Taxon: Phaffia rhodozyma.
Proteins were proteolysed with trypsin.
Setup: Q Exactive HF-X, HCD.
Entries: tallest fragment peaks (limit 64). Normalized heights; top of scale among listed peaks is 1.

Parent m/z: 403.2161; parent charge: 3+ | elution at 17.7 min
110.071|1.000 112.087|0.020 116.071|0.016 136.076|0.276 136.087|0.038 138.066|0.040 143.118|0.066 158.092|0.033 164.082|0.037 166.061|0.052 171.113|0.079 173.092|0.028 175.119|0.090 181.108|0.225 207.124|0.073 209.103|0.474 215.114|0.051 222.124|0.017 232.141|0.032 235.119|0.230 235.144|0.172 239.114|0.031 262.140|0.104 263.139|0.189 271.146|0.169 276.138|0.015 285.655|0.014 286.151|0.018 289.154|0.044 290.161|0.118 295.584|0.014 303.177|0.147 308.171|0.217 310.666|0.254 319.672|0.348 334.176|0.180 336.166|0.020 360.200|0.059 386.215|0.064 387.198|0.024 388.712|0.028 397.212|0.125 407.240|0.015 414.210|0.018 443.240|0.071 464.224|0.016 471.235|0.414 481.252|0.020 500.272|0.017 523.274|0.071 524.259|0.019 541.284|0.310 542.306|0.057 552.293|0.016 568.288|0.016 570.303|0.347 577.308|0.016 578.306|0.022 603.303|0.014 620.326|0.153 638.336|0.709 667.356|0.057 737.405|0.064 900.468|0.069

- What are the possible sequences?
  HAVYVPHTAGR (prob. 0.99)

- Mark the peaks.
  110.07: imm(H)
112.09: imm(R-NH3)
136.08: imm(Y)
143.12: int AV-CO
158.09: y1-NH3
171.11: int AV
173.09: int TA
175.12: y1
181.11: a2
207.12: int PH-CO
209.10: b2
215.11: y2-NH3
232.14: y2
235.12: int PH
235.14: int VY-CO
239.11: int HT
262.14: y5-H2O++
263.14: int VY
271.15: y5++
285.66: b5++
286.15: y3-NH3
290.16: b3-H2O
303.18: y3
308.17: b3
310.67: y6-H2O++
319.67: y6++
334.18: int AVY
336.17: int PHT
360.20: y7-H2O++
386.22: y4-H2O
387.20: y4-NH3
397.21: precursor-H2O+++
443.24: a4
464.22: int PHTAG
471.24: b4
500.27: y9++
523.27: y5-H2O
524.26: y5-NH3
541.28: y5
542.31: a5
552.29: b5-H2O
570.30: b5
620.33: y6-H2O
638.34: y6
667.36: b6
737.41: y7
900.47: y8

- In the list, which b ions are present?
  b2, b3, b4, b5 and b6.

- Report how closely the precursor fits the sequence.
  The theoretical value, m/z 403.2159, yields a relative error of +0.6 ppm.

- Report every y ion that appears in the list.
  y1, y2, y3, y5, y6, y7, y8 and y9.